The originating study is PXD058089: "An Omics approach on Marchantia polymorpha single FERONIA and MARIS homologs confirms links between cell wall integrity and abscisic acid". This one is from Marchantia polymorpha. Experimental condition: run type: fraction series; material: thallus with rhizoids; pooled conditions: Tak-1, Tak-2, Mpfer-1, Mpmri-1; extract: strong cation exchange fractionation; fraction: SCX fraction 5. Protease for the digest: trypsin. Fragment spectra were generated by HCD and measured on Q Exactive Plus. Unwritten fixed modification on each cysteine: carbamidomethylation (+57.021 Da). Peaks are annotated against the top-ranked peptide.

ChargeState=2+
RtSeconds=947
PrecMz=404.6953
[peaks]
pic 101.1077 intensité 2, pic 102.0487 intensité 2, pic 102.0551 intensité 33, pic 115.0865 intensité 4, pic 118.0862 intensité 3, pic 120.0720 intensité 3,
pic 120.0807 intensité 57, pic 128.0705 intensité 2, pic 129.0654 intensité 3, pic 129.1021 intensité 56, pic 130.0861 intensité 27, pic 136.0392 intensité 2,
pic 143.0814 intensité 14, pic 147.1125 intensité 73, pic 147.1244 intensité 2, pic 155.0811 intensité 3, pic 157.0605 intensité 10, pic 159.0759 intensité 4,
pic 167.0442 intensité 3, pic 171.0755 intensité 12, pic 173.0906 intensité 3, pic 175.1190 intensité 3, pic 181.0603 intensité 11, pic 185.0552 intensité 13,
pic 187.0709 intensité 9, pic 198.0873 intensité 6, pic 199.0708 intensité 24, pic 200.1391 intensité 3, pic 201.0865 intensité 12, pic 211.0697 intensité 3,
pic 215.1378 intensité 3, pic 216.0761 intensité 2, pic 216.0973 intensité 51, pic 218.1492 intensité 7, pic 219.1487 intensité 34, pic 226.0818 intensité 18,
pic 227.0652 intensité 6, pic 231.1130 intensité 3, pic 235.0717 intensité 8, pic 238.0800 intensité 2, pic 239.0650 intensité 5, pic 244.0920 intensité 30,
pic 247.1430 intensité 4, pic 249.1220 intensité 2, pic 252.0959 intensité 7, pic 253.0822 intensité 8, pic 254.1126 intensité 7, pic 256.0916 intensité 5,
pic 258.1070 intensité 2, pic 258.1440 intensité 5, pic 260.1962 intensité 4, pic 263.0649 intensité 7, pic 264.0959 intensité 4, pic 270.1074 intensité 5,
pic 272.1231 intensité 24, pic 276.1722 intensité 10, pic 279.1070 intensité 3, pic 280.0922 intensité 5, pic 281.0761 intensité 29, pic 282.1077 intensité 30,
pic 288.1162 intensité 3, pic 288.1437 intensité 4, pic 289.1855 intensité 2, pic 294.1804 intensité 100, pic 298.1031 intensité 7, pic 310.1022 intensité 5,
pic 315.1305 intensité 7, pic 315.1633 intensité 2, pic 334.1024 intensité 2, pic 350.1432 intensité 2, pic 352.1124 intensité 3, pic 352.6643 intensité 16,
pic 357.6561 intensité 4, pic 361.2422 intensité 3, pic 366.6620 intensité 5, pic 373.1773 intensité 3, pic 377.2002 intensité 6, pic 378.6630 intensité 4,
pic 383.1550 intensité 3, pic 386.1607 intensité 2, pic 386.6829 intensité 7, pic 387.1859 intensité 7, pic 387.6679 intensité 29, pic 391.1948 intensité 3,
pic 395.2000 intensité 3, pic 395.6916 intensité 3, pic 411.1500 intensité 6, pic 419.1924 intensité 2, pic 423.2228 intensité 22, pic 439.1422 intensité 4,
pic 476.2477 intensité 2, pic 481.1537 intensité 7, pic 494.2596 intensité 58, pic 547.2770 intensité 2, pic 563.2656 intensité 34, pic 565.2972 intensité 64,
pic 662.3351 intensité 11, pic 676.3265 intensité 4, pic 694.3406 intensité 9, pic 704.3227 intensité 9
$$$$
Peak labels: y1 +K (147.1125), y2 +F (294.1804), y3 +E (423.2228), y4 +A (494.2596), y5 +A (565.2972), y6 +E (694.3406), b2 +NE (244.0920), b3 +A (315.1305), y1-H2O (129.1021), y1-NH3 (130.0861), y2-H2O (276.1722), y4-H2O (476.2477), y6-H2O (676.3265), b2-H2O (226.0818), b2-NH3 (227.0652), b3-NH3 (298.1031), a2 (216.0973), parent-H2O++ (395.6916), AA-CO internal (115.0865), AA internal (143.0814), EA-CO internal (173.0906), EA internal (201.0865), EAA-H2O internal (254.1126), EAA internal (272.1231), AAEF internal (419.1924), Imm-K (101.1077), Imm-E (102.0551), Imm-F (120.0807)
Assignment: NEAAEFK 99%
Mods: none
Precursor error: -0.3 ppm
Explained intensity: 59%
Cleavages seen: 6 of 6
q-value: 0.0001
Residues whose order the peaks leave open: none